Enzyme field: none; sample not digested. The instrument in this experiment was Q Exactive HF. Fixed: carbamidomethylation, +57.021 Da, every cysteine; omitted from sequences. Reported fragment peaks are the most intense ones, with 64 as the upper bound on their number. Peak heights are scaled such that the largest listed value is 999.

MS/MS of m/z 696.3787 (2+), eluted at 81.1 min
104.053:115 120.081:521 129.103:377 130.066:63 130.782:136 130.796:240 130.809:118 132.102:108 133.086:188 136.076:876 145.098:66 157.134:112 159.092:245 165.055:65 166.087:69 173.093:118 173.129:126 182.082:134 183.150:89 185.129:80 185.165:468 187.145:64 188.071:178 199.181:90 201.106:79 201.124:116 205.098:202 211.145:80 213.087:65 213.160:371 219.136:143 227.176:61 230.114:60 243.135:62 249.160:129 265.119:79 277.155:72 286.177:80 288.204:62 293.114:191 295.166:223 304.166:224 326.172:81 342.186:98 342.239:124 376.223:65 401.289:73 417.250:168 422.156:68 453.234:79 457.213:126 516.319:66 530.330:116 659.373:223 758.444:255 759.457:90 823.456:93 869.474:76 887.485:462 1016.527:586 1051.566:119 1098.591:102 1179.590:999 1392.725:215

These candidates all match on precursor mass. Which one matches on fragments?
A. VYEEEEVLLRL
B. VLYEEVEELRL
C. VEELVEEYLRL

Candidate B, VLYEEVEELRL.

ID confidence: high
Identified fragments:
1179.590,y9
136.076,Imm-Y
1016.527,y8
185.165,a2
887.485,y7
213.160,b2
758.444,y6
659.373,y5
293.114,internal-YE
249.160,internal-LY-CO
530.330,y4
132.102,y1
265.119,internal-YE-CO
869.474,y7-H2O
401.289,y3
277.155,internal-LY
422.156,internal-YEE
376.223,b3
243.135,internal-EL
288.204,y2